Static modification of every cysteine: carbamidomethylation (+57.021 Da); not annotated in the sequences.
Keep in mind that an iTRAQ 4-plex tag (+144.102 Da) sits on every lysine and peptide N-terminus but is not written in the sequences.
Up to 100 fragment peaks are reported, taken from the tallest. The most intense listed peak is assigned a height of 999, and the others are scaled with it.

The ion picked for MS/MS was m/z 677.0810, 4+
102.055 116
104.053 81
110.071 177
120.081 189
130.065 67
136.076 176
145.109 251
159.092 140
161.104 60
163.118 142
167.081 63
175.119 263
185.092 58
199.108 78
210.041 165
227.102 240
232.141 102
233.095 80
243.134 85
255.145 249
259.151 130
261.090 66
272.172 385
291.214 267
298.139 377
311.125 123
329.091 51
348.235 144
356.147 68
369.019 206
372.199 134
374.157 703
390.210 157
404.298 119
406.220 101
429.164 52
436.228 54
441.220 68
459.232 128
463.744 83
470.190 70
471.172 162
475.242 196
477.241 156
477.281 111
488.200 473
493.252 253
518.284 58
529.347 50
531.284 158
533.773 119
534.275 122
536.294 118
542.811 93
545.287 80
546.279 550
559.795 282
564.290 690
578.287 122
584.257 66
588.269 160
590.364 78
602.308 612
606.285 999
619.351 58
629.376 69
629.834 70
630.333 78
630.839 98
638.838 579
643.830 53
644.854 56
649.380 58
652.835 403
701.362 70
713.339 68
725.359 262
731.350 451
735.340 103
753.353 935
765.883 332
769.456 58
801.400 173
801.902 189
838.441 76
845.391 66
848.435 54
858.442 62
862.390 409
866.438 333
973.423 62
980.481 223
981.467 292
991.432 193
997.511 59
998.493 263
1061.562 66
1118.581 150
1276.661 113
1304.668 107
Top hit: HTNKYEGWPEALEMEGCIPR - 99%
Mods: only the fixed ones | Elemental formula: C113[13C]6H181N31[15N]2O35S2 | Mass error: -1.2 ppm | Explained intensity: 33% | Bonds covered: 14 of 19 | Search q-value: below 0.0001 | From protein: Protein FAM3A (Fam3a, Q9D8T0) | Protein's organism: Mus musculus | Neutral mass: 2704.295 Da | Stretches of unproven order: H1-K4, Y5-E6, C17-I18
What each peak is:
y1	175.119
y2	272.172
y4	545.287
y5	602.308
y6	731.350
y7	862.390
y8	991.432
b4	769.456
b6	1061.562
b6++	531.284
b7	1118.581
b7++	559.795
b8	1304.668
b8++	652.835
b9++	701.362
b10++	765.883
b11++	801.400
y2-NH3	255.145
y6-H2O	713.339
y8-H2O	973.423
b8-H2O++	643.830
a8	1276.661
int. PEA	298.139
imm E	102.055
imm M	104.053
imm H	110.071
imm Y	136.076
imm W	159.092
intact tag	145.109
b11++ isotope	801.902

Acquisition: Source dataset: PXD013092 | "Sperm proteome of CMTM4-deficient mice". Source organism: Mus musculus. enzyme=trypsin. Acquisition was done on Q Exactive.